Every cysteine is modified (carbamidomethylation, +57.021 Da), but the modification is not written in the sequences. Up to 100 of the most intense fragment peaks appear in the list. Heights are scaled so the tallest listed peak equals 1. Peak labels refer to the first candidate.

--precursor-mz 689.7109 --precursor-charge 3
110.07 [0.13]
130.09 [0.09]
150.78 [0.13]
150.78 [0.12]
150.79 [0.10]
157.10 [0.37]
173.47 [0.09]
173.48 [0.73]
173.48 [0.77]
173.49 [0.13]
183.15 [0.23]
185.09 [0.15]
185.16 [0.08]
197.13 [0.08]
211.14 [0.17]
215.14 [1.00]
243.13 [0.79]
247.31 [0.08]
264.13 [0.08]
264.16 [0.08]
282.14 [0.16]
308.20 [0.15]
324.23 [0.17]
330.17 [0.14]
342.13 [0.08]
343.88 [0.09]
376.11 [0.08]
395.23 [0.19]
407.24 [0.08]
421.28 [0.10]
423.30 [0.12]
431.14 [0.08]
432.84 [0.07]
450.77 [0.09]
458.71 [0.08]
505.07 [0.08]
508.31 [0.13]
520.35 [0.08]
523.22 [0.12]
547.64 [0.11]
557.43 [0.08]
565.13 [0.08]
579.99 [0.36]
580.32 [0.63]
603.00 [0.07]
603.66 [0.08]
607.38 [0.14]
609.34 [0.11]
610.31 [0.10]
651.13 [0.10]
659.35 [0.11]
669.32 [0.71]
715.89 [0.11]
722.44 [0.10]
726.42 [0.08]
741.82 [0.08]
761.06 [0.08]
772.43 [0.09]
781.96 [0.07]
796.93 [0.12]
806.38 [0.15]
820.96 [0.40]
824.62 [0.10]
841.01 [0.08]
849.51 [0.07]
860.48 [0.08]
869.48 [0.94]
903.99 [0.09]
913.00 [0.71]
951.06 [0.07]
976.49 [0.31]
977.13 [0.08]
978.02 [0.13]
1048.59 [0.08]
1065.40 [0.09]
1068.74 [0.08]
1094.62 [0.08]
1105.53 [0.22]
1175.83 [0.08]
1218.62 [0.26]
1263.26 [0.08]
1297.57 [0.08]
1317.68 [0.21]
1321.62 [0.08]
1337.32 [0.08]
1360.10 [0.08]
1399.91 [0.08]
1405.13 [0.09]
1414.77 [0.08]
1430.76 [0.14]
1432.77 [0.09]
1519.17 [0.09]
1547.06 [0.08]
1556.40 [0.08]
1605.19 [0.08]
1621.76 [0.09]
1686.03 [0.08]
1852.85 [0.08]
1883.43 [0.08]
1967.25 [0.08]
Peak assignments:
- y5, 669.32
- y6, 806.38
- y8, 976.49
- y9, 1105.53
- y10, 1218.62
- y11, 1317.68
- y11++, 659.35
- y12, 1430.76
- y12++, 715.89
- y13++, 772.43
- y14++, 820.96
- y15++, 869.48
- y15+++, 579.99
- y16++, 913.00
- b2, 243.13
- b3, 330.17
- b8, 849.51
- y1-NH3, 130.09
- y15-H2O++, 860.48
- y16-H2O++, 903.99
- a2, 215.14
- internal-SP-CO, 157.10
- internal-PI-CO, 183.15
- internal-SP, 185.09
- internal-PI, 211.14
- internal-SPP-H2O, 264.13
- internal-SPP, 282.14
- internal-PPI, 308.20
- internal-PIL, 324.23
- internal-SPPI, 395.23
- internal-PPIL, 421.28
- internal-PILV, 423.30
- internal-PPILV, 520.35
- internal-PFYD, 523.22
- imm. H, 110.07
- y15+++ 13C, 580.32
First choice: IESPPILVIEGLHPFYDK (confidence 0.99)
Modifications: none
Intensity explained: 59%
Bonds covered: 11 of 17
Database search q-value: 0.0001
Protein match: Phosphoribulokinase, chloroplastic (PRKA, P19824)
Protein's organism: Chlamydomonas reinhardtii
Residues whose order the peaks leave open: I1-E2, G11-L12, P14-K18

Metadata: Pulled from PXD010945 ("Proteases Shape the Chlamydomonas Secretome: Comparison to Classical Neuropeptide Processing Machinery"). Taxon: Chlamydomonas reinhardtii. The digestion used trypsin. Precursors were fragmented using HCD; instrument: Orbitrap Fusion.